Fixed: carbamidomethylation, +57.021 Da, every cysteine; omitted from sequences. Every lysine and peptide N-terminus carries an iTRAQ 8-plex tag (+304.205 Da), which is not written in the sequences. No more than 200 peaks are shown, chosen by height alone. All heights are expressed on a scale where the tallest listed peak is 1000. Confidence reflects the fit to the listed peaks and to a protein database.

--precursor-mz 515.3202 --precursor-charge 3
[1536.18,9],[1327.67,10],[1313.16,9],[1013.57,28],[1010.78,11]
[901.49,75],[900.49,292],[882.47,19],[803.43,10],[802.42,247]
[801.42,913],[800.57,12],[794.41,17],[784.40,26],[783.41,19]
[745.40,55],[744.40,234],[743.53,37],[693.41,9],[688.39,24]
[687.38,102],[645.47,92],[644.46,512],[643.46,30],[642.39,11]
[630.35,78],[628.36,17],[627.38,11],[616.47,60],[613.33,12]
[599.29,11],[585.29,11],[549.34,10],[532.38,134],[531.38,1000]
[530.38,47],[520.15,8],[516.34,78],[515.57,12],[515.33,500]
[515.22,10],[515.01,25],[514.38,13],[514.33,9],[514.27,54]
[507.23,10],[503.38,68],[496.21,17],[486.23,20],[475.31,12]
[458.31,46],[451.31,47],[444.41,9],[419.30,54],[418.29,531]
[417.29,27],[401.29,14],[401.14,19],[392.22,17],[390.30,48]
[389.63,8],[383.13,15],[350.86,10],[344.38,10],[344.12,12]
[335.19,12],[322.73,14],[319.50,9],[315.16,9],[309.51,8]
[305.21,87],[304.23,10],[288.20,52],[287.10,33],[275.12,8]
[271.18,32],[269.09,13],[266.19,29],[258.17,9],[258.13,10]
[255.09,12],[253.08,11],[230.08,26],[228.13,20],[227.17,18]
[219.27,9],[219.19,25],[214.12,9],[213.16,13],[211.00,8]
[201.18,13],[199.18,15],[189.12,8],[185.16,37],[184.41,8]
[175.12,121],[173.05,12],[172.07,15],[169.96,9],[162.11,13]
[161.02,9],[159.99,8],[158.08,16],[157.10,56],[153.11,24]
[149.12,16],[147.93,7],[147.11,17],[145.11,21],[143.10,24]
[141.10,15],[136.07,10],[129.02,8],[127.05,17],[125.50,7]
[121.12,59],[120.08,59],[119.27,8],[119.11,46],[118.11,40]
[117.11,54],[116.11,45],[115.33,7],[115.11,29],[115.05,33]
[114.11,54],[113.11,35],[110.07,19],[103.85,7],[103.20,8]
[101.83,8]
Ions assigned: 175.12 y(1) +R, 288.20 y(2) +L, 401.29 y(3) +I, 458.31 y(4) +G, 258.17 y(5)++ +G, 630.35 y(6) +D, 687.38 y(7) +G, 744.40 y(8) +G, 801.42 y(9) +G, 900.49 y(10) +V, 1013.57 y(11) +I, 418.29 b(1) +I, 531.38 b(2) +L, 644.46 b(3) +I, 743.53 b(4) +V, 800.57 b(5) +G, 271.18 y(2)-NH3, 613.33 y(6)-NH3, 335.19 y(7)-H2O++, 783.41 y(9)-H2O, 784.40 y(9)-NH3, 882.47 y(10)-H2O, 390.30 a(1), 503.38 a(2), 616.47 a(3), 115.05 internal GG, 157.10 internal VG, 172.07 internal GGG, 173.05 internal GD, 185.16 internal IV-CO, 199.18 internal LI-CO, 213.16 internal IV, 214.12 internal VGG, 227.17 internal LI, 228.13 internal GGI, 230.08 internal GGD, 287.10 internal GGGD, 113.11 reporter ion, 114.11 reporter ion, 115.11 reporter ion, 116.11 reporter ion, 117.11 reporter ion, 118.11 reporter ion, 119.11 reporter ion, 121.12 reporter ion, 419.30 b(1) isotope, 532.38 b(2) isotope, 645.47 b(3) isotope, 688.39 y(7) isotope, 745.40 y(8) isotope, 802.42 y(9) isotope, 803.43 y(9) 2nd isotope, 901.49 y(10) isotope
Candidate: ILIVGGGDGGILR [confident]
Mods: only the fixed ones
Chemical formula: C62[13C]7H122N19[15N]O19
Precursor error: -0.8 ppm
Backbone bonds with an ion: 12 of 12
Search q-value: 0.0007
Organism: Phaeodactylum tricornutum

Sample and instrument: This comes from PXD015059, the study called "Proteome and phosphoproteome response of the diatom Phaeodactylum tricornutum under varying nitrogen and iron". Material from Phaeodactylum tricornutum was analysed. Sample conditions: material: cells. Enzyme used for proteolysis: trypsin. Data acquired on LTQ Orbitrap Velos.